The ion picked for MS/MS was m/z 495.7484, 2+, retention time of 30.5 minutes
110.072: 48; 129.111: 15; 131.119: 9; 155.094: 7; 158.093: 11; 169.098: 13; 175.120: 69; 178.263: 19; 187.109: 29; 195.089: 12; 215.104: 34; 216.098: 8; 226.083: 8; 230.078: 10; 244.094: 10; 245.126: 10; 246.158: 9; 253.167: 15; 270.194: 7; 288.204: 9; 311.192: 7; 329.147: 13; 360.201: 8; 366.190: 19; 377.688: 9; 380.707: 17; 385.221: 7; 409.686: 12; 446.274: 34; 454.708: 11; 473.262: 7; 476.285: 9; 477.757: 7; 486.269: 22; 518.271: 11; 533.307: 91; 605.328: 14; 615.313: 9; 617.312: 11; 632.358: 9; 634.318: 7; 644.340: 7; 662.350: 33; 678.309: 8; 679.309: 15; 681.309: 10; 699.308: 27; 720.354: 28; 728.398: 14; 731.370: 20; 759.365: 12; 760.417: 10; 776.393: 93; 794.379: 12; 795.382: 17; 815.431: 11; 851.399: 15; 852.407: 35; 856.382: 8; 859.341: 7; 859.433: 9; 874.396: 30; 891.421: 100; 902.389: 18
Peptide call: VDNESGTIR 0.99
Modifications: none
Molecular formula: C39H67N13O17
Calculated monoisotopic mass: 989.4778 Da
Precursor error: +4.5 ppm
Source protein: Multidrug-efflux system secretion protein, HlyD family (mexE2, Q2K4W3)
Species: Rhizobium etli
Precursor neutral mass: 989.482 Da
Peak identities: y1 175.120; y2 288.204; y4 446.274; y5 533.307; y6 662.350; y7 776.393; y8 891.421; b2 215.104; b3 329.147; y1-NH3 158.093; y2-H2O 270.194; y6-H2O 644.340; y7-NH3 759.365; y8-NH3 874.396; a2 187.109; internal NE-CO 216.098; internal NE-H2O 226.083; internal DN 230.078; internal NE 244.094

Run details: Species of origin: Rhizobium etli CFN 42. Digest: trypsin. Spectra were recorded on LTQ using HCD fragmentation.